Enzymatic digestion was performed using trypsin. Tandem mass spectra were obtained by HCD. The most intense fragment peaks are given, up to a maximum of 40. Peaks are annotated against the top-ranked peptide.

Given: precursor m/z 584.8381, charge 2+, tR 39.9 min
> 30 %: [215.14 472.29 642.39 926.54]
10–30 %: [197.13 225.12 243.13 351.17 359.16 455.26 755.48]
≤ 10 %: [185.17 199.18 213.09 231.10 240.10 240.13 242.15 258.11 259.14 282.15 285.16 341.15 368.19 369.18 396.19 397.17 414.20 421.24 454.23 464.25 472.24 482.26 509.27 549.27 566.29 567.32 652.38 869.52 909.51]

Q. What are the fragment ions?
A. 472.29 y4, 642.39 y6 +GI, 755.48 y7 +I, 869.52 y8 +N, 926.54 y9 +G, 243.13 b2 +EL, 414.20 b4 +GN, 259.14 y2-NH3, 455.26 y4-NH3, 909.51 y9-NH3, 225.12 b2-H2O, 282.15 b3-H2O, 396.19 b4-H2O, 397.17 b4-NH3, 509.27 b5-H2O, 566.29 b6-H2O, 215.14 a2, 197.13 int(PV), 285.16 int(LGN)

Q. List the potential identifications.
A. ELGNIGIPVTR - very strong, 99%

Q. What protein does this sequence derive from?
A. CinA-like protein (CT2029, Q8KAX2), residues 28 to 38.

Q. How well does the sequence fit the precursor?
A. The m/z should be 584.8379 in theory, so the error is +0.4 ppm.

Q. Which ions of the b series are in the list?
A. b2 and b4.

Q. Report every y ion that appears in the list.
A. y4, y6, y7, y8 and y9.